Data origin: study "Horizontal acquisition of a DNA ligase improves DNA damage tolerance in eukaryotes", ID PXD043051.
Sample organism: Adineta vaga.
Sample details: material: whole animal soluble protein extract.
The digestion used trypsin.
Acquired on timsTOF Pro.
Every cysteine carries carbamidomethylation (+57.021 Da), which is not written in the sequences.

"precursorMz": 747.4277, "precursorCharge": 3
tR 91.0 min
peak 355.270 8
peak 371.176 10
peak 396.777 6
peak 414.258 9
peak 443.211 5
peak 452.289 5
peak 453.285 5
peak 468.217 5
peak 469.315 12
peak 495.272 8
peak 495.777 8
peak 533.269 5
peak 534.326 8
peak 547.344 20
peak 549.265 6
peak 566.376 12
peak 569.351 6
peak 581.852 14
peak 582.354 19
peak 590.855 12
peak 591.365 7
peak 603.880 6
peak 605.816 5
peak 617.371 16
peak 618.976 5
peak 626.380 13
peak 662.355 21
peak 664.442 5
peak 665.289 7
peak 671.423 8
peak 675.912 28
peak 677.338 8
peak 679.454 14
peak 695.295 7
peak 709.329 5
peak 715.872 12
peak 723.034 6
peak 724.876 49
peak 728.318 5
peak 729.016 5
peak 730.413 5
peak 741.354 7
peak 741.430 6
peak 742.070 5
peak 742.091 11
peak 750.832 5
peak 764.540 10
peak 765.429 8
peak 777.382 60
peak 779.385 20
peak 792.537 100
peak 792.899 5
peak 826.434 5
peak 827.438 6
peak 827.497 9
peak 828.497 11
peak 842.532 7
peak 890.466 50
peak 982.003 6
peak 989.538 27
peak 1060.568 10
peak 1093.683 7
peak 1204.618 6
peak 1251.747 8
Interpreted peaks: 355.270 (b(3)), 396.777 (b(7)^2+), 452.289 (b(4)-NH3), 469.315 (b(4)), 495.272 (y(8)^2+), 495.777 (y(8)^2+ M+1), 547.344 (b(10)^2+), 566.376 (b(5)), 581.852 (b(11)-H2O^2+), 582.354 (b(11)-NH3^2+), 590.855 (b(11)^2+), 617.371 (b(12)-H2O^2+), 626.380 (b(12)^2+), 662.355 (y(5)), 675.912 (b(13)^2+), 679.454 (b(6)), 715.872 (y(13)-H2O^2+), 724.876 (y(13)^2+), 741.430 (precursor-H2O^3+), 764.540 (a(7)), 777.382 (y(6)), 792.537 (b(7)), 890.466 (y(7)), 989.538 (y(8)), 1060.568 (y(9)), 1093.683 (b(10)), 1204.618 (y(11)), 1251.747 (b(12))
Proposed peptide: KLLNPILPFGSAVLDECLLK
Probability correct: 50%
Alternatives: KILNPILPFGSAVLDECLLK (50%)
Leucine and isoleucine cannot be told apart here.
Measured neutral mass: 2239.261 Da